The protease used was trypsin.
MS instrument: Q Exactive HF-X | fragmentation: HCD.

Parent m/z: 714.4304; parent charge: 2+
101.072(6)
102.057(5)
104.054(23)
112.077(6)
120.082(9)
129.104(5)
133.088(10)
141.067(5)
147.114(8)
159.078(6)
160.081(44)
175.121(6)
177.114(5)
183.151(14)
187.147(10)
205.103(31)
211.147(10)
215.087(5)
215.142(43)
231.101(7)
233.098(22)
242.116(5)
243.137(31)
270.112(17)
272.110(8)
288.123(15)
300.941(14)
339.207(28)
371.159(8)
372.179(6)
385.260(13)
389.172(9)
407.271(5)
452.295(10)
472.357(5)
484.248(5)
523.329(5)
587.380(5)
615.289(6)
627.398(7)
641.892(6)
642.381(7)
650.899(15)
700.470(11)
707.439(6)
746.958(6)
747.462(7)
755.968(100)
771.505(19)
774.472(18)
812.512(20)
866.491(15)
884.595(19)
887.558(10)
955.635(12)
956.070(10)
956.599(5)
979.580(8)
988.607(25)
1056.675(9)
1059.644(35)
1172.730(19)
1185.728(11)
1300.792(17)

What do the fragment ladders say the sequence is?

For precursor m/z 714.4304 and charge 2+: neutral mass 1426.846 Da.

y ladder (C-terminus first), start = water + proton (19.018):
y1 147.114: +128.096 = K
y? 472.357: +325.243 = a gap of unknown composition
y? 587.380: +115.023 = D
y? 700.470: +113.090 = L/I
y? 771.505: +71.035 = A
y? 884.595: +113.090 = L/I
y? 955.635: +71.040 = A
y? 1056.675: +101.040 = T
y? 1185.728: +129.053 = E
Last y ion to whole peptide (MH+): 242.13 = a gap consistent with E + L/I, or K + N

b ladder, read from the N-terminal end, beginning with a proton (1.007):
b2 243.137: +242.130 = a gap consistent with E + L/I, or K + N
b3 372.179: +129.042 = E

Sequence with mass gaps: {242.130}ETALALD{325.243}K. L is written for L/I.

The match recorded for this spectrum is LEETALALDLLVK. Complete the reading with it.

Gap 242.130 -> LE (242.127)
Gap 325.243 -> LLV (325.237)
The peptide's calculated mass is 1426.828 Da.

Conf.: firm
Fragment ions: {"E immonium": 102.057, "y1-H2O": 129.104, "y1": 147.114, "a2": 215.142, "b2": 243.137, "b3": 372.179, "y4": 472.357, "y5": 587.380, "y6": 700.470, "y7": 771.505, "y8": 884.595, "y9": 955.635, "y10": 1056.675, "y11": 1185.728}
Further peaks fit a co-eluting peptide: MTGTEIPIQIATLFNKPIR, 3+, precursor 715.08. Ions: y1 175.121, b2 233.098, y3 385.260, y5 627.398, y6 774.472, y7 887.558, y8 988.607, y9 1059.644, y10 1172.730, y11 1300.792